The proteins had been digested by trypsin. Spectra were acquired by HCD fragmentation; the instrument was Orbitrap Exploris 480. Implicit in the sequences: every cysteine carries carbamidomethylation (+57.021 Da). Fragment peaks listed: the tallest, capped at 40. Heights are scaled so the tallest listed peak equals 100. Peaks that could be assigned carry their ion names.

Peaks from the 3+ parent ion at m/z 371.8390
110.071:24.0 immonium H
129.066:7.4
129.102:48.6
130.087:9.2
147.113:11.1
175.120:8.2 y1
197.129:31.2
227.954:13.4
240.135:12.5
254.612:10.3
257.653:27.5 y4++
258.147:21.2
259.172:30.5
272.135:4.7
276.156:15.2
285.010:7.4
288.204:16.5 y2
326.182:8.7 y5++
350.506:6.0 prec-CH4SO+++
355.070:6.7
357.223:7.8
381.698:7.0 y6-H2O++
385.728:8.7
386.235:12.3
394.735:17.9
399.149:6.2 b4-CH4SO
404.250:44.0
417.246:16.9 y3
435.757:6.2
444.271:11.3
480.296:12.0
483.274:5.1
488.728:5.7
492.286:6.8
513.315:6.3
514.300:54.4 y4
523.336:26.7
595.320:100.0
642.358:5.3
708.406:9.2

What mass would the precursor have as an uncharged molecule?
1112.495 Da, found by subtracting 1.00728 from the m/z and multiplying the difference by 3.

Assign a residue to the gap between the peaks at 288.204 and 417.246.
The observed gap, 129.042, agrees with the residue mass of glutamate (E), 129.043.

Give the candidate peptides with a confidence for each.
* M[Oxidation]DAEHPELR 99%

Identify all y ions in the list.
y1, y2, y3, y4 and y5.

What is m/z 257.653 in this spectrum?
The ion at m/z 257.653 is y4++, corresponding to the last 4 residues (PELR), charge 2+.

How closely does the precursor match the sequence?
Expected m/z 371.8380; deviation +2.8 ppm.

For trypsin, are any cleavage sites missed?
No site was missed.